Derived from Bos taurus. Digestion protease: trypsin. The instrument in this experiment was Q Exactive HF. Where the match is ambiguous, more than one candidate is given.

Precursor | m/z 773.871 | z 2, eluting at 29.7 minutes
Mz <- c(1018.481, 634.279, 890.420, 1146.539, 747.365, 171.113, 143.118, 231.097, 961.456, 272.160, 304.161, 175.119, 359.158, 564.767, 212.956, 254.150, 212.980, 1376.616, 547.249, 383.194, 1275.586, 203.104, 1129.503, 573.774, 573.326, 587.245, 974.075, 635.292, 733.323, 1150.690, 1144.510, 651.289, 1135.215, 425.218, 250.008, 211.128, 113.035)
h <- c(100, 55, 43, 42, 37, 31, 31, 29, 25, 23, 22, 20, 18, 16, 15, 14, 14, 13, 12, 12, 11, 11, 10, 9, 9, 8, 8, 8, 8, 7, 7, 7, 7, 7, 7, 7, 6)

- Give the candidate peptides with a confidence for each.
  AVTEQGAE[Methyl]LSNEER
Confidence: 90%

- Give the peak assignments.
  175.119 y_1
304.161 y_2
547.249 y_4
634.279 y_5
747.365 y_6
890.420 y_7
961.456 y_8
1018.481 y_9
1146.539 y_10
573.774 y_10(2+)
1275.586 y_11
1376.616 y_12
171.113 b_2
272.160 b_3
1129.503 y_10-NH3
564.767 y_10-H2O(2+)
254.150 b_3-H2O
383.194 b_4-H2O
143.118 a_2
203.104 TE-CO internal
231.097 TE internal
359.158 TEQ internal